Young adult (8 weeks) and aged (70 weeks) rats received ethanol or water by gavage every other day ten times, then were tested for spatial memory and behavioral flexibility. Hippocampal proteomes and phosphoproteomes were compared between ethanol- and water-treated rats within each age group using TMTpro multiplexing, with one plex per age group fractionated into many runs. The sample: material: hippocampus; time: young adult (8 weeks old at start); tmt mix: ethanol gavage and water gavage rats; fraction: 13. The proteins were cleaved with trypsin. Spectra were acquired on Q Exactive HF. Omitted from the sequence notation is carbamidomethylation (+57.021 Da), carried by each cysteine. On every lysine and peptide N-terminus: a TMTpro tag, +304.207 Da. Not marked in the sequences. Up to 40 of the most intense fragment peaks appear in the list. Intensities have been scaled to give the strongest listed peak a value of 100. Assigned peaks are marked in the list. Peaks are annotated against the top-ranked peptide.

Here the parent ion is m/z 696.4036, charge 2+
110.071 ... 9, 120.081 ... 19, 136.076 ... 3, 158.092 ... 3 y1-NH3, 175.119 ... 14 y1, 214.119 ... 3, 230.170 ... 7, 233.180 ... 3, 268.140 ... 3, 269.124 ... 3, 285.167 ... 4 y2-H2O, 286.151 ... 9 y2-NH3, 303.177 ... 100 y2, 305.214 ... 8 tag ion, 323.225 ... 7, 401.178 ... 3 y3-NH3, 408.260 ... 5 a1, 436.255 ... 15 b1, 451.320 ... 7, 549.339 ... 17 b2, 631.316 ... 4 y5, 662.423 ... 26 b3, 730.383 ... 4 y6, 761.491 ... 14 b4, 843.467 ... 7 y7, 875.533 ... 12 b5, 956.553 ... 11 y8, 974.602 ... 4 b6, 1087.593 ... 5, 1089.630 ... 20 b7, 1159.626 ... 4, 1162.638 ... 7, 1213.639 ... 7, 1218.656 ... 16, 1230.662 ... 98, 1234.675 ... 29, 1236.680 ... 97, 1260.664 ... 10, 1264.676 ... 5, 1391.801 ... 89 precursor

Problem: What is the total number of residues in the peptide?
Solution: It contains 9 residues.

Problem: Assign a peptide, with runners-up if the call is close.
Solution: MLLVNVDQR [high]

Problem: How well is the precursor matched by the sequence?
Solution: Since the calculated m/z is 696.4036, the error works out to 0.0 ppm.

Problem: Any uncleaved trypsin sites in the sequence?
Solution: No missed sites.

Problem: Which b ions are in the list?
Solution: b1, b2, b3, b4, b5, b6 and b7.